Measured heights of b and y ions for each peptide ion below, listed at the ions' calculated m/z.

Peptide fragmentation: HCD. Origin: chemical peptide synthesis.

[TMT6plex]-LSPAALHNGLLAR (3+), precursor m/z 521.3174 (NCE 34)
(175.119) 17 [y1]
(246.156) 4 [y2]
(343.254) 9 [b1]
(359.240) 6 [y3]
(390.727) 56 [y7++]
(430.286) 23 [b2]
(447.269) 6 [y8++]
(460.282) 18 [b7++]
(472.324) 5 [y4]
(482.788) 3 [y9++]
(517.303) 16 [b8++]
(518.307) 2 [y10++]
(529.346) 50 [y5]
(545.814) 10 [b9++]
(566.833) 5 [y11++]
(598.376) 41 [b4]
(602.356) 9 [b10++]
(610.349) 7 [y12++]
(643.389) 100 [y6]
(658.898) 3 [b11++]
(669.413) 98 [b5]
(694.417) 3 [b12++]
(780.448) 42 [y7]
(782.497) 72 [b6]
(893.532) 5 [y8]
(964.569) 2 [y9]
(1035.606) 2 [y10]

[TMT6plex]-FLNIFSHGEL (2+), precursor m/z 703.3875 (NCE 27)
(318.166) 1 [y3]
(377.239) 2 [b1]
(455.225) 20 [y4]
(490.323) 2 [b2]
(542.257) 13 [y5]
(544.808) 27 [b7++]
(573.319) 40 [b8++]
(604.366) 6 [b3]
(637.840) 100 [b9++]
(689.325) 5 [y6]
(717.450) 13 [b4]
(864.518) 15 [b5]
(951.550) 20 [b6]
(1088.609) 2 [b7]

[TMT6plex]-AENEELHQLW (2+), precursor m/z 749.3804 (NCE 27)
(205.097) 4 [y1]
(318.181) 1 [y2]
(430.250) 1 [b2]
(446.240) 2 [y3]
(526.764) 28 [b7++]
(583.299) 6 [y4]
(590.793) 100 [b8++]
(647.335) 54 [b9++]
(673.335) 3 [b4]
(696.383) 3 [y5]
(802.378) 20 [b5]
(915.462) 36 [b6]
(1052.521) 19 [b7]
(1180.580) 3 [b8]

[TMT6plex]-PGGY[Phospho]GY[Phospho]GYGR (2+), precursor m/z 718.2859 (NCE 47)
(175.119) 100 [y1]
(232.140) 47 [y2]
(384.244) 19 [b2]
(395.204) 18 [y3]
(441.266) 29 [b3]
(452.225) 26 [y4]
(684.296) 19 [b4]
(695.255) 4 [y5]
(741.317) 35 [b5]
(752.276) 11 [y6]
(984.347) 7 [b6]
(1041.368) 7 [b7]

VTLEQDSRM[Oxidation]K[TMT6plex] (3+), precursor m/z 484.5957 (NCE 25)
(201.123) 21 [b2]
(376.276) 2 [y1]
(383.726) 15 [y4++]
(441.239) 5 [y5++]
(443.250) 1 [b4]
(465.238) 1 [b8++]
(505.269) 20 [y6++]
(569.790) 46 [y7++]
(626.332) 100 [y8++]
(676.856) 50 [y9++]

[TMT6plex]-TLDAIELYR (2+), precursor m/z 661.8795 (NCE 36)
(175.119) 83 [y1]
(331.218) 33 [b1]
(338.182) 10 [y2]
(444.302) 13 [b2]
(451.266) 43 [y3]
(559.329) 87 [b3]
(580.309) 7 [y4]
(630.366) 73 [b4]
(693.393) 7 [y5]
(743.450) 53 [b5]
(764.430) 97 [y6]
(872.493) 100 [b6]
(879.457) 20 [y7]
(985.577) 33 [b7]
(992.541) 23 [y8]

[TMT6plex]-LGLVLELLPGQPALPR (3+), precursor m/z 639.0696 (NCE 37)
(175.119) 2 [y1]
(272.172) 8 [y2]
(277.176) 2 [y5++]
(343.254) 2 [b1]
(385.256) 1 [y3]
(400.276) 2 [b2]
(418.243) 8 [y8++]
(456.293) 2 [y4]
(513.360) 12 [b3]
(553.346) 27 [y5]
(612.428) 40 [b4]
(681.404) 2 [y6]
(725.512) 26 [b5]
(738.426) 9 [y7]
(835.478) 100 [y8]
(854.555) 69 [b6]
(948.562) 6 [y9]
(967.639) 24 [b7]
(1061.647) 2 [y10]
(1080.723) 5 [b8]

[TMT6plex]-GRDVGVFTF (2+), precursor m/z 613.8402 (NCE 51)
(166.086) 100 [y1]
(267.134) 35 [y2]
(287.192) 22 [b1]
(329.198) 13 [b4++]
(357.708) 52 [b5++]
(407.243) 9 [b6++]
(443.293) 26 [b2]
(531.301) 4 [b8++]
(558.320) 43 [b3]
(657.388) 22 [b4]
(714.410) 74 [b5]
(813.478) 13 [b6]

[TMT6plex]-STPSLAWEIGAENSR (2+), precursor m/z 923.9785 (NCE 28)
(175.119) 17 [y1]
(317.202) 67 [b1]
(376.194) 33 [y3]
(418.250) 83 [b2]
(602.335) 25 [b4]
(633.295) 25 [y6]
(715.419) 33 [b5]
(746.379) 50 [y7]
(786.456) 50 [b6]
(875.422) 25 [y8]
(972.535) 25 [b7]
(1061.501) 33 [y9]
(1101.578) 42 [b8]
(1132.538) 33 [y10]
(1214.662) 17 [b9]
(1245.622) 8 [y11]
(1332.654) 8 [y12]
(1429.707) 100 [y13]
(1530.755) 17 [y14]
(1672.838) 8 [b14]

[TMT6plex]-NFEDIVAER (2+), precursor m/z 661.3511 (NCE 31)
(175.119) 57 [y1]
(304.162) 4 [y2]
(344.213) 18 [b1]
(375.199) 5 [y3]
(474.267) 11 [y4]
(491.282) 7 [b2]
(587.351) 81 [y5]
(620.324) 15 [b3]
(702.378) 13 [y6]
(735.351) 100 [b4]
(831.421) 9 [y7]
(848.435) 39 [b5]
(947.504) 33 [b6]
(978.489) 17 [y8]
(1018.541) 19 [b7]
(1147.583) 27 [b8]

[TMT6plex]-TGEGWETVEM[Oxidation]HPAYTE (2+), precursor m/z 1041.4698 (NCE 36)
(148.060) 5 [y1]
(249.108) 30 [y2]
(331.218) 18 [b1]
(388.239) 5 [b2]
(412.171) 26 [y3]
(517.282) 41 [b3]
(574.303) 25 [b4]
(580.261) 84 [y5]
(717.320) 8 [y6]
(751.843) 16 [b11++]
(760.383) 43 [b5]
(800.369) 11 [b12++]
(835.888) 16 [b13++]
(889.425) 69 [b6]
(990.473) 74 [b7]
(1089.541) 50 [b8]
(1218.584) 100 [b9]
(1365.619) 19 [b10]